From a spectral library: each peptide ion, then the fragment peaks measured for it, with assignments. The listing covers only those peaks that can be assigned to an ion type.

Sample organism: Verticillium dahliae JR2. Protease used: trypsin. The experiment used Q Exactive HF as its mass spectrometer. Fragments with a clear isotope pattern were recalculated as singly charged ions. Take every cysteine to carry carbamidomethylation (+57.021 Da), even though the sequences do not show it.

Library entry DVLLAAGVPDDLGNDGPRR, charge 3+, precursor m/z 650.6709
(175.119,0.150) (y1)
(185.092,0.094) (PD-CO internal)
(187.108,0.365) (a2)
(200.103,0.184) (AAG internal)
(201.124,0.036) (DL-CO internal)
(213.087,0.036) (PD internal)
(215.103,0.421) (b2)
(229.117,0.079) (DL internal)
(299.173,0.044) (AAGV internal)
(310.175,0.072) (b3-H2O)
(328.113,0.101) (PDD internal)
(328.187,0.432) (b3)
(441.199,0.040) (PDDL internal)
(441.270,0.122) (b4)
(442.741,0.212) (y8^2+)
(468.267,0.046) (y4-NH3)
(485.295,0.302) (y4)
(597.780,0.036) (y11-NH3^2+)
(999.496,0.182) (y9)
(1194.556,0.044) (y11-NH3)
(1211.576,0.286) (y11)
(1367.659,0.507) (y13)
(1438.702,0.532) (y14)
(1509.740,1.000) (y15)
(1622.832,0.357) (y16)
(1735.917,0.074) (y17)
Probability: 99%

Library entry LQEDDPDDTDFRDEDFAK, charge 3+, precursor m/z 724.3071
(185.092,0.030) (DP-CO internal)
(189.086,0.026) (DT-CO internal)
(200.139,0.041) (y2-H2O)
(201.123,0.014) (y2-NH3)
(213.087,0.071) (DP internal)
(214.155,0.028) (a2)
(217.081,0.033) (DT internal)
(218.150,0.145) (y2)
(225.124,0.161) (b2-NH3)
(231.061,0.014) (DD internal)
(240.097,0.031) (QE-H2O internal)
(242.150,0.316) (b2)
(258.108,0.039) (QE internal)
(328.114,0.088) (DDP internal)
(365.218,0.237) (y3)
(371.193,0.045) (b3)
(480.246,0.045) (y4)
(544.189,0.074) (PDDTD internal)
(609.288,0.056) (y5)
(737.306,0.049) (y12^2+)
(843.355,0.069) (y14^2+)
(956.370,0.074) (y16-H2O^2+)
(1020.906,0.054) (y17-NH3^2+)
(1027.486,0.313) (y8)
(1243.557,0.165) (y10)
(1358.582,0.199) (y11)
(1552.653,0.055) (y13-H2O)
(1570.666,1.000) (y13)
(1800.712,0.130) (y15)
(1929.759,0.202) (y16)
(2039.801,0.040) (y17-H2O)
Probability: 99%

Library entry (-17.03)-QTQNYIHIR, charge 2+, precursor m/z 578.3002
(84.045,0.160) (a1)
(86.097,0.290) (immonium L/I)
(101.071,0.255) (immonium Q)
(110.072,0.160) (immonium H)
(136.076,0.337) (immonium Y)
(175.119,0.556) (y1)
(185.092,0.088) (a2)
(195.075,0.037) (b2-H2O)
(213.087,0.158) (b2)
(243.109,0.057) (QN internal)
(288.203,0.320) (y2)
(323.135,0.316) (b3-H2O)
(341.144,0.109) (b3)
(408.231,0.081) (y6^2+)
(425.262,1.000) (y3)
(427.191,0.078) (a4)
(438.163,0.066) (b4-NH3)
(455.185,0.220) (b4)
(463.743,0.073) (y7-NH3^2+)
(538.346,0.609) (y4)
(590.257,0.040) (a5)
(618.251,0.325) (b5)
(701.411,0.342) (y5)
(798.422,0.064) (y6-NH3)
(815.450,0.343) (y6)
(868.389,0.038) (b7)
Probability: 99%

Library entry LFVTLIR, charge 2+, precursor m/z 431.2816
(72.081,0.224) (immonium V)
(74.061,0.012) (immonium T)
(86.097,0.919) (immonium L/I)
(120.081,0.714) (immonium F)
(173.129,0.017) (VT-CO internal)
(175.119,0.230) (y1)
(183.112,0.022) (VT-H2O internal)
(201.124,0.199) (VT internal)
(215.139,0.023) (TL internal)
(219.149,0.106) (FV-CO internal)
(233.165,0.879) (a2)
(247.144,0.024) (FV internal)
(261.160,0.350) (b2)
(271.176,0.066) (y2-NH3)
(288.203,0.088) (y2)
(384.259,0.012) (y3-NH3)
(401.286,0.106) (y3)
(502.336,0.493) (y4)
(583.392,0.018) (y5-H2O)
(584.380,0.015) (y5-NH3)
(601.404,1.000) (y5)
(748.472,0.205) (y6)
Probability: 99%

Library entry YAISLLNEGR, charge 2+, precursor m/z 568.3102
(84.045,0.137) (immonium E-H2O)
(86.097,1.000) (immonium L/I)
(87.056,0.041) (immonium N)
(102.056,0.087) (immonium E)
(136.076,0.592) (immonium Y)
(157.134,0.107) (AI-CO internal)
(158.093,0.040) (y1-NH3)
(173.129,0.100) (IS-CO internal)
(175.119,0.220) (y1)
(185.129,0.039) (AI internal)
(201.123,0.193) (IS internal)
(207.113,0.448) (a2)
(232.141,0.136) (y2)
(235.107,0.505) (b2)
(348.194,0.036) (b3)
(417.213,0.042) (b4-H2O)
(475.227,0.180) (y4)
(588.310,0.206) (y5)
(701.397,0.247) (y6)
(788.426,0.910) (y7)
(901.510,0.325) (y8)
(904.487,0.037) (b8)
(972.544,0.070) (y9)
Probability: 99%